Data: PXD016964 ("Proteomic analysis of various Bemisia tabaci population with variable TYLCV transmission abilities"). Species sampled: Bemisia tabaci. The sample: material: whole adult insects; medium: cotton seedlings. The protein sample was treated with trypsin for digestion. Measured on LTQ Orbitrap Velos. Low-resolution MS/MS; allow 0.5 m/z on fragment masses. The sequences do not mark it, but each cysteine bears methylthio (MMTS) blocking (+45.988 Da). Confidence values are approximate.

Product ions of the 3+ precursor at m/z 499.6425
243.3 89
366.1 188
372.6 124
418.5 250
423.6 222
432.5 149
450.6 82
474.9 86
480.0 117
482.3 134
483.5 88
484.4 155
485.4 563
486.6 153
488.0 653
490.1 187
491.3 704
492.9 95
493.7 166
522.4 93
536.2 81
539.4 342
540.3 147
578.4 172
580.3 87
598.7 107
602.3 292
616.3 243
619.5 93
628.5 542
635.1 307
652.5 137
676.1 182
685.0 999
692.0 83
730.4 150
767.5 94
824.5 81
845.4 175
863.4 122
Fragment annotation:
* 602.3 = y5
* 730.4 = y7 +GA
* 366.1 = y7^2+
* 845.4 = y8 +D
* 480.0 = y9^2+ +I
* 536.2 = y10^2+ +L
* 628.5 = y12^2+ +AL
* 685.0 = y13^2+ +L
* 539.4 = b5
* 652.5 = b6 +I
* 767.5 = b7 +D
* 824.5 = b8 +G
* 619.5 = y12-H2O^2+
* 522.4 = b5-NH3
* 676.1 = b13^2+ or y13-H2O^2+
* 493.7 = precursor-H2O^3+
* 540.3 = b5 isotope
Candidate: KLALLIDGATEPKK
Confidence: 90%
Modifications: none
Formula: C68H121N17O20
Mass error: +5.5 ppm
Explained intensity: 44%
Stretches of unproven order: A3-L4, T10-K14